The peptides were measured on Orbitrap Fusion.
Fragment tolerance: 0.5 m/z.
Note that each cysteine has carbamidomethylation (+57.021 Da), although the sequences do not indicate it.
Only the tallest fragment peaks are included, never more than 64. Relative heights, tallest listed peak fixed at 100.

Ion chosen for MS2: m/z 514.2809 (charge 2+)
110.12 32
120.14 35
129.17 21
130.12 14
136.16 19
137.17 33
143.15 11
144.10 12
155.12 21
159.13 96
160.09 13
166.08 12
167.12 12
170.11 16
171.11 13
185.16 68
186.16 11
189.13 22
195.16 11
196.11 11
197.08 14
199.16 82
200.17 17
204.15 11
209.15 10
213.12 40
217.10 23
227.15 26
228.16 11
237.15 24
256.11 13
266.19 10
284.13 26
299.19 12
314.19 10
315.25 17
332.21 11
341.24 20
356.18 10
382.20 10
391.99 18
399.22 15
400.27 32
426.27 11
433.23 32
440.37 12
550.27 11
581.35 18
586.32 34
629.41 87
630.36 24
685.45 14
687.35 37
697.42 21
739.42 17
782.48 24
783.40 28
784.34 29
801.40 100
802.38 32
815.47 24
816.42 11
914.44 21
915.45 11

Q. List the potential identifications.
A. LLNTWTNR(+10)
Probability: 99%

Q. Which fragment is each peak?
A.
185.16  y_1 +R(+10)
299.19  y_2 +N
400.27  y_3 +T
586.32  y_4 +W
687.35  y_5 +T
801.40  y_6 +N
914.44  y_7 +L
227.15  b_2 +LL
341.24  b_3 +N
167.12  y_1-H2O
382.20  y_3-H2O
783.40  y_6-H2O
784.34  y_6-NH3
209.15  b_2-H2O
199.16  a_2
815.47  a_7
159.13  immonium W
802.38  y_6+i
915.45  y_7+i

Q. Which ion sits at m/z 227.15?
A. m/z 227.15 = b_2; the first 2 residues (LL), charge 1+.

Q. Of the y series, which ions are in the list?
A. y1, y2, y3, y4, y5, y6 and y7.

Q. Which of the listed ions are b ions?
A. b2 and b3.